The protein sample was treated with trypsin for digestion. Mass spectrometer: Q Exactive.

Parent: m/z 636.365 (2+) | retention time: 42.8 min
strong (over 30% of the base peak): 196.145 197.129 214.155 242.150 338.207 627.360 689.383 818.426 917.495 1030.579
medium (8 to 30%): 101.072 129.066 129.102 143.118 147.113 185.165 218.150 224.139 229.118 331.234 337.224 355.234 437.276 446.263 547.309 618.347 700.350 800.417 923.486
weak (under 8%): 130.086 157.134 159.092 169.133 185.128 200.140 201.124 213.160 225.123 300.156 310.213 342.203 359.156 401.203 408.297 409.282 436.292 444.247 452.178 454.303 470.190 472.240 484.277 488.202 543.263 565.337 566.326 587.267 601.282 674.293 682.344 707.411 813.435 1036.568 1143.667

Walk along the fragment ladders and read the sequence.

The precursor's neutral mass is 1270.715 Da, given m/z 636.365 and charge 2+.

Take water plus a proton (19.018) as the start and read the y series from the C-terminus:
y1 147.113: +128.095 = K
y2 218.150: +71.037 = A
y3 331.234: +113.084 = L/I
y4 446.263: +115.029 = D
y5 547.309: +101.046 = T
y6 618.347: +71.038 = A
y7 689.383: +71.036 = A
y8 818.426: +129.043 = E
y9 917.495: +99.069 = V
y10 1030.579: +113.084 = L/I
y11 1143.667: +113.088 = L/I
The whole peptide (MH+) lies 128.06 above the last y ion, matching Q

b series, reading in from the N-terminus, initial value a proton (1.007):
b2 242.150: +241.143 = a gap that could be L/I + Q
b3 355.234: +113.084 = L/I
b4 454.303: +99.069 = V

The peptide assignment is QILVEAATDIAK, for which the calculated mass is 1270.713 Da. The ladders do not distinguish L from I.

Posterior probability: 99%
Peak annotations:
mz,ion
101.072,a1
129.102,y1-H2O
130.086,y1-NH3
147.113,y1
157.134,internal-IA-CO
185.128,internal-IA
185.165,internal-LV-CO
200.140,y2-H2O
201.124,y2-NH3
213.160,internal-LV
214.155,a2
218.150,y2
224.139,b2-H2O
225.123,b2-NH3
229.118,internal-VE
242.150,b2
300.156,internal-VEA
331.234,y3
337.224,b3-H2O
338.207,b3-NH3
342.203,internal-LVE
355.234,b3
359.156,internal-AATD
401.203,y8-NH3^2
436.292,b4-H2O
437.276,b4-NH3
446.263,y4
454.303,b4
547.309,y5
565.337,b5-H2O
618.347,y6
627.360,prec-H2O^2
689.383,y7
707.411,b7-H2O
800.417,y8-H2O
818.426,y8
917.495,y9
923.486,b9-H2O
1030.579,y10
1036.568,b10-H2O
1143.667,y11